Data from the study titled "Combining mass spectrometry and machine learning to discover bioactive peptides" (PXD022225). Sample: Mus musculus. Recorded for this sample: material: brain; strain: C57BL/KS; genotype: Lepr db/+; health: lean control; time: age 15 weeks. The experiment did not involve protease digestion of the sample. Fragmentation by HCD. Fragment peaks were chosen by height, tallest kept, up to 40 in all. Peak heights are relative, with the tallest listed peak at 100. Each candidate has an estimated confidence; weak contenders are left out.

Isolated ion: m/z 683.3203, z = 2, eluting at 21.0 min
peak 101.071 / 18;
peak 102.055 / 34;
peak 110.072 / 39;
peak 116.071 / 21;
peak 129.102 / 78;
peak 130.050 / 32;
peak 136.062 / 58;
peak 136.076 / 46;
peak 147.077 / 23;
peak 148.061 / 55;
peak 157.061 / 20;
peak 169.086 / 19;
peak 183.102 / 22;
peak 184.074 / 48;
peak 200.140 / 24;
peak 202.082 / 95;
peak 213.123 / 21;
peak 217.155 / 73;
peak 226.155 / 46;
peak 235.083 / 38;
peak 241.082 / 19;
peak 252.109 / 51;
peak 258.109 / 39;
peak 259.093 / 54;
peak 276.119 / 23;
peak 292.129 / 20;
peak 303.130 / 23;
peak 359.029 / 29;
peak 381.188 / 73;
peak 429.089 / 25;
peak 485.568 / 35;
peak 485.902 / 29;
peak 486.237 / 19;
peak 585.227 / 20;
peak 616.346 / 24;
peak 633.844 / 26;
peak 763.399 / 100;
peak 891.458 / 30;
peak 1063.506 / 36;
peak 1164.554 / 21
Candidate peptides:
* SNTGDGAPKVYQE, 99%
Mods: none
Molecular formula: C57H88N16O23
Theoretical neutral mass: 1364.6208 Da
Precursor error: +3.8 ppm
Backbone bonds with an ion: 6 of 12
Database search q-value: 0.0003
Source protein: Myeloid leukemia factor 2 (Mlf2, Q99KX1)
Residues: 110-122
Protein's organism: Mus musculus
Precursor neutral mass: 1364.626 Da
Peak assignments: {"101.07": "imm(Q)", "102.06": "imm(E)", "130.05": "y1-H2O", "136.08": "imm(Y)", "148.06": "y1", "184.07": "b2-H2O", "202.08": "b2", "226.16": "internal-PK", "258.11": "y2-H2O", "259.09": "y2-NH3", "276.12": "y2", "292.13": "internal-YQ", "303.13": "b3", "585.23": "b7-H2O", "616.35": "internal-PKVYQ", "763.40": "y6", "891.46": "y8", "1063.51": "y10", "1164.55": "y11"}